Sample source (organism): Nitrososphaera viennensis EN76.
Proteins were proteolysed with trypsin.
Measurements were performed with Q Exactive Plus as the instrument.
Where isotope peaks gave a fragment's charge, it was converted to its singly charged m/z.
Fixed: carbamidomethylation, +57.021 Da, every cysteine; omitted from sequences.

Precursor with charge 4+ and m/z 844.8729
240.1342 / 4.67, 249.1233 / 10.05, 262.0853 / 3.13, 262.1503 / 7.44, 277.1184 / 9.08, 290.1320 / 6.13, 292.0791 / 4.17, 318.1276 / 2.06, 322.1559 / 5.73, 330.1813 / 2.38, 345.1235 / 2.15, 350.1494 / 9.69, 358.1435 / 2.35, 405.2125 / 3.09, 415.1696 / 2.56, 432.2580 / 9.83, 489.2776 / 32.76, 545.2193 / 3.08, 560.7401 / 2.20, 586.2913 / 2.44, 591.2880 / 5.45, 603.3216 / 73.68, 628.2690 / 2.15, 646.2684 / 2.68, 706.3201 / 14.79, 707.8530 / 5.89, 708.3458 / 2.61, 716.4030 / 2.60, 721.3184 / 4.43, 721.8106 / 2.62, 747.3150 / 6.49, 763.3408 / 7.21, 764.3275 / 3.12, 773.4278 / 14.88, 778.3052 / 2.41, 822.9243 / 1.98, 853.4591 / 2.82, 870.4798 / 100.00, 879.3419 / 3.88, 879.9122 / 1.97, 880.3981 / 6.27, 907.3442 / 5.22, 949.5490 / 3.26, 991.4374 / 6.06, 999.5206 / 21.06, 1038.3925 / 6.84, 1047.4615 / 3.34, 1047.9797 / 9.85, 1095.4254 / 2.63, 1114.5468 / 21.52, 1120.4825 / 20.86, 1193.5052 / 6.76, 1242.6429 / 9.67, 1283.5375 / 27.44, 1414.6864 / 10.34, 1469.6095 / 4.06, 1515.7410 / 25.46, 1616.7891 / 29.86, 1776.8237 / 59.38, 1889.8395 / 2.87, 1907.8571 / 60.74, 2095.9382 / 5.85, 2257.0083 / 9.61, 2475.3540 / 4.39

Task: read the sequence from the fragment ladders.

The precursor sits at m/z 844.8729 with charge 4+, so the neutral mass is 3375.462 Da.

y series | from C-terminus | start H2O + H+ (19.018):
y2 262.1503: +243.1325 = possibly D + K, or R + S (order not shown)
y4 432.2580: +170.1077 = possibly A + V, or G + L/I (order not shown)
y5 489.2776: +57.0196 = G
y6 603.3216: +114.0440 = N
y7 716.4030: +113.0814 = L/I
y8 773.4278: +57.0248 = G
y9 870.4798: +97.0520 = P
y10 999.5206: +129.0408 = E
y11 1114.5468: +115.0262 = D
y12 1242.6429: +128.0961 = K
y14 1414.6864: +172.0435 = possibly D + G (order not shown)
y15 1515.7410: +101.0546 = T
y16 1616.7891: +101.0481 = T
y17 1776.8237: +160.0346 = C(+57.02)
y18 1907.8571: +131.0334 = M
y20 2257.0083: +349.1512 = possibly W + Y (order not shown)
The last y ion falls 1119.46 short of MH+, which corresponds to a stretch that the mass alone does not identify

b series read N-terminus first; origin at a proton (1.007):
b2 277.1184: +276.1111 = possibly E + F (order not shown)
b3 405.2125: +128.0941 = K
b4 591.2880: +186.0755 = W
b5 706.3201: +115.0321 = D
b6 763.3408: +57.0207 = G
b8 991.4374: +228.0966 = possibly D + L/I, or E + V, or M + P, or N + N (order not shown)
b9 1120.4825: +129.0451 = E
b10 1283.5375: +163.0550 = Y
b11 1469.6095: +186.0720 = W

Together the steps give [276.1111 Da]KWDG[228.0966 Da]EYWMCTT[172.0435 Da]KDEPGLNG[170.1077 Da][243.1325 Da], with each open stretch written as its mass. Leu and Ile weigh the same, so both are written L.

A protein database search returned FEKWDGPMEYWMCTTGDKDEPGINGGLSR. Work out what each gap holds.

FE accounts for the 276.1111 gap (calc. 276.111).
PM accounts for the 228.0966 gap (calc. 228.093).
GD accounts for the 172.0435 gap (calc. 172.048).
GL accounts for the 170.1077 gap (calc. 170.106).
SR accounts for the 243.1325 gap (calc. 243.133).
The peptide's calculated mass is 3375.463 Da.

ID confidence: 99%
Explained peaks: 249.12 is a2, 262.09 is internal CT, 262.15 is y2, 277.12 is b2, 290.13 is internal WM-CO, 292.08 is internal MC, 318.13 is internal WM, 322.16 is internal YW-CO, 350.15 is internal YW, 358.14 is internal PME, 405.21 is b3, 432.26 is y4, 489.28 is y5, 560.74 is b9^2, 586.29 is y6-NH3, 591.29 is b4, 603.32 is y6, 706.32 is b5, 707.85 is y14^2, 716.40 is y7, 763.34 is b6, 773.43 is y8, 853.46 is y9-NH3, 870.48 is y9, 879.91 is y17-H2O^2, 880.40 is y17-NH3^2, 991.44 is b8, 999.52 is y10, 1047.46 is y19^2, 1114.55 is y11, 1120.48 is b9, 1242.64 is y12, 1283.54 is b10, 1414.69 is y14, 1469.61 is b11, 1515.74 is y15, 1616.79 is y16, 1776.82 is y17, 1889.84 is y18-H2O, 1907.86 is y18, 2257.01 is y20